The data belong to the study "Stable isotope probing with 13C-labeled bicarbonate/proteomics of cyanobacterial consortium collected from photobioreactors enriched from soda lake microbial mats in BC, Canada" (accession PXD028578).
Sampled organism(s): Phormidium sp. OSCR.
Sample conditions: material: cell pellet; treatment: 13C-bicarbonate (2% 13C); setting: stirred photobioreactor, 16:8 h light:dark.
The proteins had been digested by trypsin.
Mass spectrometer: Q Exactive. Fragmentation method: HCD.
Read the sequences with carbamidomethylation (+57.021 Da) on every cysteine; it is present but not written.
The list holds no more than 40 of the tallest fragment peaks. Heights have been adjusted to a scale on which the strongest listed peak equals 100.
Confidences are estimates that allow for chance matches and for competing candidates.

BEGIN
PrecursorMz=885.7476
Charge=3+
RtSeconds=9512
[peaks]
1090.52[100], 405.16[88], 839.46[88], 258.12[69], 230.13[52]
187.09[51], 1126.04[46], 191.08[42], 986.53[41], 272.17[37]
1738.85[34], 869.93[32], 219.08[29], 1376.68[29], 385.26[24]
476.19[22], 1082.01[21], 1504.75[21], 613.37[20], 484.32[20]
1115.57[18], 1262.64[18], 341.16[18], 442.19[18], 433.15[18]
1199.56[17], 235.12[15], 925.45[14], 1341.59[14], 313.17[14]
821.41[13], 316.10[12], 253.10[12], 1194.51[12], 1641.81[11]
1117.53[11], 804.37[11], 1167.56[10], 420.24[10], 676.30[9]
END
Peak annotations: int(M[Oxidation]A-CO) at 191.08, int(M[Oxidation]A) at 219.08, a2+ at 230.13, int(PH) at 235.12, b2+ at 258.12, y2+ at 272.17, b3-CH4SO+ at 341.16, y3+ at 385.26, b3+ at 405.16, y7++ at 420.24, int(PTDQ) at 442.19, b4+ at 476.19, y4+ at 484.32, y5+ at 613.37, int(PTDQPH) at 676.30, y13++ at 821.41, y7+ at 839.46, y14++ at 869.93, y15-NH3++ at 925.45, y8+ at 986.53, y18-NH3++ at 1082.01, y18++ at 1090.52, y9+ at 1115.57, y19-NH3++ at 1117.53, y19++ at 1126.04, y20-CH4SO++ at 1167.56, y20++ at 1199.56, y10+ at 1262.64, y11+ at 1376.68, y12+ at 1504.75, y13+ at 1641.81, y14+ at 1738.85
Sequence: AWM[Oxidation]APTDQPHQNFEFPEEVLPR [almost certain]
Elemental formula: C120H171N31O36S | Calculated mass: 2654.2224 Da | Matched intensity: 87% | Cleavages seen: 15 of 21 | Order not fixed by the main ion series: A1-W2, P5-Q8, P16-E17, P21-R22